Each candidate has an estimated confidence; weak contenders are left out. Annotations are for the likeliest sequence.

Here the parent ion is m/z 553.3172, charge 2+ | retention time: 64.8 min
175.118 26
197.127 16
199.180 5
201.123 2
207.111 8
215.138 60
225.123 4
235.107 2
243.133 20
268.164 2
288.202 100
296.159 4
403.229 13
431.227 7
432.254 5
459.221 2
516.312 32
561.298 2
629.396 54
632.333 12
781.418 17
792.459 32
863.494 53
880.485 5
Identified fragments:
* 288.202 = y2
* 215.138 = a2
* 629.396 = y5
* 863.494 = y7
* 516.312 = y4
* 792.459 = y6
* 175.118 = y1
* 243.133 = b2
* 403.229 = y3
* 207.111 = int AY-CO
* 432.254 = y7^2+
* 225.123 = b2-H2O
* 296.159 = b3-H2O
* 235.107 = int AY
* 459.221 = b4-H2O
Shortlist: {"ELAYLLDIR": "confident"}
Elemental formula: C51H84N12O15
Calculated monoisotopic mass: 1104.6179 Da
Precursor mass error: +1.8 ppm
Backbone bonds with an ion: 7 of 8
Measured neutral mass: 1104.620 Da

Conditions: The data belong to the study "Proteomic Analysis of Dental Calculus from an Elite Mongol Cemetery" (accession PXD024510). Sample details: organism: Homo sapiens; material: dental calculus (archaeological); extract: SP3 protein extraction, trypsin digest. Proteins were cut into peptides with trypsin. These spectra were measured on Q Exactive.